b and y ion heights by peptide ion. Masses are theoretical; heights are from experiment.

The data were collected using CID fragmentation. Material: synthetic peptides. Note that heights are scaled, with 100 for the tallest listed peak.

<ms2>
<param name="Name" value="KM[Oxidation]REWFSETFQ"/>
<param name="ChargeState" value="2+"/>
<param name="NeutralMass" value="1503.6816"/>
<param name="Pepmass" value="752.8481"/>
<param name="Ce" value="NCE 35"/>
<mass_to_charge>276.138 294.145 374.184 395.193 432.239 491.234 524.235 555.755 561.281 606.279 611.267 615.283 679.814 688.801 747.361 758.336 894.429 944.415 981.461 1073.457 1110.504 1211.551 1229.559 1358.620 1376.594</mass_to_charge>
<int>1 15 1 6 2 2 6 6 8 30 8 3 100 11 1 1 28 6 6 2 23 11 6 13 9</int>
<ion>"b2" "y2" "b5++" "y3" "b3" "b7++" "y4" "b8++" "b4" "b9++" "y5" "y9++" "b10++" "y10++" "b5" "y6" "b6" "y7" "b7" "y8" "b8" "b9" "y9" "b10" "y10"</ion>
</ms2>

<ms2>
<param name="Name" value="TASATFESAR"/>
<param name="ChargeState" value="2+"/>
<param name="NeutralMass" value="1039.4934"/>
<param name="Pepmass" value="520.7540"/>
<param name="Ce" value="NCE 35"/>
<mass_to_charge>173.092 175.119 246.156 260.124 305.153 331.161 333.188 355.677 391.196 432.209 434.712 462.231 470.230 579.277 609.299 708.320 710.347 781.384 795.352 866.389 868.416 939.453</mass_to_charge>
<int>20 6 6 8 1 7 17 3 1 10 21 24 5 8 48 7 52 21 8 3 100 1</int>
<ion>"b2" "y1" "y2" "b3" "y5++" "b4" "y3" "y6++" "y7++" "b5" "y8++" "y4" "y9++" "b6" "y5" "b7" "y6" "y7" "b8" "b9" "y8" "y9"</ion>
</ms2>

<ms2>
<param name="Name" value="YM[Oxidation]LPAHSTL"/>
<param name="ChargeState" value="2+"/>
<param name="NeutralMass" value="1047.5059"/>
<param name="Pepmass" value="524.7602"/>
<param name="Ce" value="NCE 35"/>
<mass_to_charge>233.150 311.106 313.169 320.182 365.173 369.711 408.689 424.190 443.229 457.241 459.213 528.278 592.280 625.330 729.339 738.414 816.371 885.450 917.419</mass_to_charge>
<int>4 50 1 2 3 1 4 39 5 6 34 1 3 83 12 100 7 3 6</int>
<ion>"y2" "b2" "y6++" "y3" "b6++" "y7++" "b7++" "b3" "y8++" "y4" "b8++" "y5" "b5" "y6" "b6" "y7" "b7" "y8" "b8"</ion>
</ms2>

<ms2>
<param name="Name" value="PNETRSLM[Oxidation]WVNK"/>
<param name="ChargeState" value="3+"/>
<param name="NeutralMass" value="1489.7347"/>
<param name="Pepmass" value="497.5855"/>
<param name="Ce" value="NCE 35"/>
<mass_to_charge>147.113 212.103 261.156 273.655 299.651 341.146 343.167 347.173 360.224 399.709 403.715 442.193 447.231 473.227 525.282 546.303 566.266 575.805 598.294 615.800 640.327 672.822 685.326 693.339 697.348 798.410 806.423 893.455 945.446 1131.525 1150.604 1230.594</mass_to_charge>
<int>1 10 14 1 4 7 1 2 3 4 1 1 1 9 5 9 12 31 2 7 69 16 1 8 100 2 1 1 3 1 1 1</int>
<ion>"y1" "b2" "y2" "y4++" "b5++" "b3" "b6++" "y5++" "y3" "b7++" "y6++" "b4" "y7++" "b8++" "y8++" "y4" "b9++" "y9++" "b5" "b10++" "y10++" "b11++" "b6" "y5" "y11++" "b7" "y6" "y7" "b8" "b9" "y9" "b10"</ion>
</ms2>

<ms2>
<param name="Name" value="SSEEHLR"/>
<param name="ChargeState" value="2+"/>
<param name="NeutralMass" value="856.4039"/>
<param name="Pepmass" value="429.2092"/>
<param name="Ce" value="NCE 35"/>
<mass_to_charge>175.071 175.119 277.656 285.611 288.203 304.114 342.153 342.177 385.693 425.262 433.157 554.305 570.215 683.299 683.347 770.379</mass_to_charge>
<int>51 51 5 1 44 9 34 34 100 7 1 85 19 95 95 6</int>
<ion>"b2" "y1" "y4++" "b5++" "y2" "b3" "b6++" "y5++" "y6++" "y3" "b4" "y4" "b5" "b6" "y5" "y6"</ion>
</ms2>

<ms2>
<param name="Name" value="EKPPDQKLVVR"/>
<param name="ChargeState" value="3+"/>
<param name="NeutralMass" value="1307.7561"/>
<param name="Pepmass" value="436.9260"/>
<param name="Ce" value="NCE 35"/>
<mass_to_charge>129.576 137.597 175.119 178.102 187.132 226.629 243.674 258.145 274.187 284.142 307.721 348.172 355.198 371.750 373.256 412.219 429.264 452.250 468.761 477.790 486.340 518.295 526.317 567.277 590.364 614.435 695.336 742.493 823.431 857.520 954.573 1035.583</mass_to_charge>
<int>4 1 2 1 1 1 1 1 4 1 1 1 1 100 6 1 1 2 1 6 9 1 83 13 2 1 1 1 1 1 1 1</int>
<ion>"b2++" "y2++" "y1" "b3++" "y3++" "b4++" "y4++" "b2" "y2" "b5++" "y5++" "b6++" "b3" "y6++" "y3" "b7++" "y7++" "b4" "b8++" "y8++" "y4" "b9++" "y9++" "b5" "y10++" "y5" "b6" "y6" "b7" "y7" "y8" "b9"</ion>
</ms2>

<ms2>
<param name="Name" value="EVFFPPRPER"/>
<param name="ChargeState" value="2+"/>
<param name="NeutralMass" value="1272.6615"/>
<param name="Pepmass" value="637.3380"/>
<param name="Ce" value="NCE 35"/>
<mass_to_charge>229.118 304.162 327.688 376.187 376.214 401.214 437.235 449.748 523.255 523.283 550.282 557.315 572.817 620.308 654.368 717.361 751.421 873.462 898.489 970.515 1045.558 1099.557 1144.626</mass_to_charge>
<int>15 2 2 63 63 24 7 34 63 63 14 12 100 61 15 7 70 17 12 9 7 79 13</int>
<ion>"b2" "y2" "y5++" "b3" "y6++" "y3" "b7++" "y7++" "b4" "y8++" "b9++" "y4" "y9++" "b5" "y5" "b6" "y6" "b7" "y7" "b8" "y8" "b9" "y9"</ion>
</ms2>

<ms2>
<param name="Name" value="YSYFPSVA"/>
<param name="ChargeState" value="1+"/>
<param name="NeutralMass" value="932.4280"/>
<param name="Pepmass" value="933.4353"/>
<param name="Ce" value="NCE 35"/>
<mass_to_charge>276.155 373.208 414.166 520.277 561.234 658.287 683.340 745.319 770.372 844.388</mass_to_charge>
<int>1 65 3 17 10 4 8 6 1 100</int>
<ion>"y3" "y4" "b3" "y5" "b4" "b5" "y6" "b6" "y7" "b7"</ion>
</ms2>

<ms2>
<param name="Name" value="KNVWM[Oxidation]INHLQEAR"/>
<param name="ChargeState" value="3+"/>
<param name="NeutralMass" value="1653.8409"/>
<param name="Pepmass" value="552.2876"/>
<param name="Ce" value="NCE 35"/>
<mass_to_charge>175.119 188.103 243.145 246.156 252.132 308.674 338.168 342.214 375.199 377.204 394.710 434.225 451.731 490.767 503.257 520.261 528.293 564.285 576.803 616.341 640.832 657.325 675.328 705.353 706.859 740.872 753.400 763.880 788.412 867.443 902.455 980.527 1039.514 1127.563 1152.598 1280.657 1313.642</mass_to_charge>
<int>7 1 5 40 2 4 4 8 9 10 2 4 7 7 45 52 8 11 13 29 13 49 12 76 35 5 11 100 8 9 6 5 3 2 2 1 1</int>
<ion>"y1" "y3++" "b2" "y2" "y4++" "y5++" "b5++" "b3" "y3" "y6++" "b6++" "y7++" "b7++" "y8++" "y4" "b8++" "b4" "y9++" "b9++" "y5" "b10++" "y10++" "b5" "b11++" "y11++" "b12++" "y6" "y12++" "b6" "y7" "b7" "y8" "b8" "y9" "b9" "b10" "y10"</ion>
</ms2>

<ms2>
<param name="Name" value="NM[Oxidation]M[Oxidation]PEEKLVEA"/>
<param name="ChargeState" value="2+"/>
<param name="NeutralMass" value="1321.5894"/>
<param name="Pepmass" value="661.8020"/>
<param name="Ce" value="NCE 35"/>
<mass_to_charge>219.098 262.086 280.176 318.166 344.697 409.121 409.219 431.250 446.681 503.223 506.174 531.263 552.757 559.345 604.781 617.278 635.216 688.388 764.259 817.430 892.354 914.483 1005.438 1061.518 1104.506 1208.554 1233.549</mass_to_charge>
<int>9 13 1 5 1 14 14 1 2 28 1 2 37 16 6 100 10 4 28 1 8 33 21 11 86 1 1</int>
<ion>"y2" "b2" "y5++" "y3" "y6++" "b3" "y7++" "y4" "b7++" "b8++" "b4" "y9++" "b9++" "y5" "y10++" "b10++" "b5" "y6" "b6" "y7" "b7" "y8" "b8" "y9" "b9" "y10" "b10"</ion>
</ms2>

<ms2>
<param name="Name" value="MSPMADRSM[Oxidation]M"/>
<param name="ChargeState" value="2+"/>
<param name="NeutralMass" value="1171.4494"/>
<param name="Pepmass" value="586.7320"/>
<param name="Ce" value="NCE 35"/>
<mass_to_charge>219.080 297.094 316.133 328.131 384.126 395.173 429.169 447.173 477.696 512.206 518.210 521.212 540.227 633.237 655.254 726.291 789.338 857.331 876.370 954.384 1023.406 1041.416</mass_to_charge>
<int>1 1 1 1 1 1 1 1 100 5 1 3 2 1 3 5 1 1 1 6 1 1</int>
<ion>"b2" "y2" "b3" "y5++" "y3" "b7++" "y7++" "b4" "y8++" "b9++" "b5" "y9++" "y4" "b6" "y5" "y6" "b7" "y7" "b8" "y8" "b9" "y9"</ion>
</ms2>

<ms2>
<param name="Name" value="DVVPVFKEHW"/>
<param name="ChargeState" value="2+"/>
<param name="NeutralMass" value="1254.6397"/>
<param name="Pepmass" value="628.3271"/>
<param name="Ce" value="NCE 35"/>
<mass_to_charge>205.097 215.103 314.171 342.156 373.685 393.231 411.224 423.219 471.199 471.745 510.292 521.279 526.282 570.814 599.294 657.361 746.362 785.456 845.430 914.498 942.483 1041.552 1051.557 1140.620</mass_to_charge>
<int>3 14 7 2 1 1 1 1 1 100 1 28 11 3 3 1 11 1 4 2 64 2 6 1</int>
<ion>"y1" "b2" "b3" "y2" "y5++" "b7++" "b4" "y6++" "y3" "y7++" "b5" "y8++" "b9++" "y9++" "y4" "b6" "y5" "b7" "y6" "b8" "y7" "y8" "b9" "y9"</ion>
</ms2>